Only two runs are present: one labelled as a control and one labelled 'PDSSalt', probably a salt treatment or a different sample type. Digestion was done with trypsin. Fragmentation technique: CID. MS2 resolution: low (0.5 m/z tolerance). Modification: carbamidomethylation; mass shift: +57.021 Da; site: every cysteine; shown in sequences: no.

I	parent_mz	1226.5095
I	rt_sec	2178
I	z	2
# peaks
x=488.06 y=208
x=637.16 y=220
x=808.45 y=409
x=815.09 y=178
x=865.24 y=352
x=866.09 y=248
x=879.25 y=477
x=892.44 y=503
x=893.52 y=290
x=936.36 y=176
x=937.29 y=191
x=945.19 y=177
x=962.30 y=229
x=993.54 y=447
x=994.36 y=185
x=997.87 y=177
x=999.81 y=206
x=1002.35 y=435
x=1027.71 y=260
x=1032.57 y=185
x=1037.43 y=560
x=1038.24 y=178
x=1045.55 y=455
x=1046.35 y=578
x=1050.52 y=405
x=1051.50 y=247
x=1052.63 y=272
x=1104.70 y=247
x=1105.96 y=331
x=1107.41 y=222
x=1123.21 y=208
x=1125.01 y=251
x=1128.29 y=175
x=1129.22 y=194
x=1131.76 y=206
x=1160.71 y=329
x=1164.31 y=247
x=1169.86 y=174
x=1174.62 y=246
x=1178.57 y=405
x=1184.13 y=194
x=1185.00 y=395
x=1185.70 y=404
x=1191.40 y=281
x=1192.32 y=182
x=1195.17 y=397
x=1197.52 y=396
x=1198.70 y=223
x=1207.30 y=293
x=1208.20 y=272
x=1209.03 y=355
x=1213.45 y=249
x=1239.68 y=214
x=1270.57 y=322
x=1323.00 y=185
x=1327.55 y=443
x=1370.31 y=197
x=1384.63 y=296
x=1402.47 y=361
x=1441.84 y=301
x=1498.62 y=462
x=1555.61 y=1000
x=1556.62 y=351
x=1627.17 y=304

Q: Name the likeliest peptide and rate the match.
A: GGGGGYGGGGGYGGGGGGYGGQGGGGYGGQR
Assignment confidence: 99%

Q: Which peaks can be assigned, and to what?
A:
- 1555.61: y19
- 879.25: b12-H2O
- 1498.62: y18
- 993.54: y11
- 1327.55: y15
- 1002.35: y25^2
- 808.45: y9
- 1050.52: y12
- 1402.47: b19
- 1556.62: y19+i
- 1270.57: y14
- 1441.84: y17
- 1384.63: y16
- 1213.45: y13
- 1164.31: b17-H2O
- 1051.50: y12+i
- 1107.41: b16-H2O
- 637.16: y6
- 1239.68: b18
- 488.06: b7-H2O
- 994.36: y11+i
- 1032.57: y12-H2O
- 936.36: y10 or b13-H2O

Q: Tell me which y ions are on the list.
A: y6, y9, y11, y12, y13, y14, y15, y16, y17, y18, y19 and y25.

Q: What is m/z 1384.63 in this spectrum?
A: mz=1384.63; ion=y16; description=the last 16 residues (GGGYGGQGGGGYGGQR), charge 1+

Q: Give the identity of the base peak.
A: You are looking at y19 at m/z 1555.61, which corresponds to the last 19 residues (GGGGGGYGGQGGGGYGGQR), charge 1+.

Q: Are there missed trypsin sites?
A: Missed cleavages: none.